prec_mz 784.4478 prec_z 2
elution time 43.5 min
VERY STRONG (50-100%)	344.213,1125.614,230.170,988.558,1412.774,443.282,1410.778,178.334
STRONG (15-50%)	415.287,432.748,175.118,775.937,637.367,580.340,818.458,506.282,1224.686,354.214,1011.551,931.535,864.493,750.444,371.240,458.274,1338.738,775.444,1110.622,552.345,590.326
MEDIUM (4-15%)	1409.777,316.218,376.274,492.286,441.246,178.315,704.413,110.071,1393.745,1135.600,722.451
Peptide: (tmt)-NVHGINFVSPVR, near certain, 99%
Mods: a TMT 6/10/11-plex tag on the N-terminus
Theoretical neutral mass: 1566.8834 Da
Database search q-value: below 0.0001
Precursor neutral mass: 1566.881 Da
Order not shown by the fragments: P10-V11
Peak assignments: 110.07 (H immonium); 175.12 (y1); 230.17 (cleaved tag); 316.22 (a1); 344.21 (b1); 354.21 (y3-NH3); 371.24 (y3); 415.29 (a2); 432.75 (b6(2+)); 441.25 (y4-NH3); 443.28 (b2); 458.27 (y4); 506.28 (b7(2+)); 552.35 (a3); 580.34 (b3); 590.33 (b9-H2O(2+)); 637.37 (b4); 704.41 (y6); 722.45 (a5); 750.44 (b5); 775.44 (prec-H2O(2+)); 775.94 (prec-NH3(2+)); 818.46 (y7); 864.49 (b6); 931.54 (y8); 988.56 (y9); 1011.55 (b7); 1110.62 (b8); 1125.61 (y10); 1224.69 (y11)

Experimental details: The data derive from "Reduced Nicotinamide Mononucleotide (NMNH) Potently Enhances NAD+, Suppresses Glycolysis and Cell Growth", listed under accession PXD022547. The sample was prepared from Homo sapiens. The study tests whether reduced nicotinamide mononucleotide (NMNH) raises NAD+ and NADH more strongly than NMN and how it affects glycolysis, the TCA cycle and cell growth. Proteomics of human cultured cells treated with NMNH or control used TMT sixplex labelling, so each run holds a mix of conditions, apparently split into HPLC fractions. Experimental condition: material: cultured cells. The protease used was trypsin. Fragmentation: HCD; instrument: Orbitrap Fusion Lumos.